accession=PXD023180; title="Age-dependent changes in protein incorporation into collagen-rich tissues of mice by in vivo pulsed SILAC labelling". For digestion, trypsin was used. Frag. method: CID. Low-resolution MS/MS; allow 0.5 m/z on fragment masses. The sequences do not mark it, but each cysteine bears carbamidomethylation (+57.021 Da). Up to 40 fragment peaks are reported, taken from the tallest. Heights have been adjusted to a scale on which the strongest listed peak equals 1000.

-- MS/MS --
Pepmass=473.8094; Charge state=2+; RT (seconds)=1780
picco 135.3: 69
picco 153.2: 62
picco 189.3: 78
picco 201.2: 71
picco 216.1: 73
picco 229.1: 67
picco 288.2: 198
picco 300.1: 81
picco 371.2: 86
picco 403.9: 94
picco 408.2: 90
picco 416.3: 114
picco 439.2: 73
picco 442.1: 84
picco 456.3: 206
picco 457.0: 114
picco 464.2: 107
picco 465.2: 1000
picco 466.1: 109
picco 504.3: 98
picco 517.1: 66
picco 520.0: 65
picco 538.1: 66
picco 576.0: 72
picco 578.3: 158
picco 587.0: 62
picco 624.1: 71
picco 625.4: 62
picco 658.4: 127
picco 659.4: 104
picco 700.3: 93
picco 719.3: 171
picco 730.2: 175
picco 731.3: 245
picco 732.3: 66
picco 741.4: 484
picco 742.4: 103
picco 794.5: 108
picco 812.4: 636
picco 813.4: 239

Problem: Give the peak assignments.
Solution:
ion	m/z
y1 +K(+6)	153.2
y4 +ALA	408.2
y6 +GL	578.3
y7 +Y	741.4
y7^2	371.2
y8 +A	812.4
b8	794.5
y5-NH3	504.3
p-H2O^2	465.2
y7 13C	742.4
y8 13C	813.4

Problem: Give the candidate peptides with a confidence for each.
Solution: {"K(+6)AYGLALAK(+6)": "very strong"}

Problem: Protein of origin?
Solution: Transketolase (Tkt, P40142), residues 319 to 327.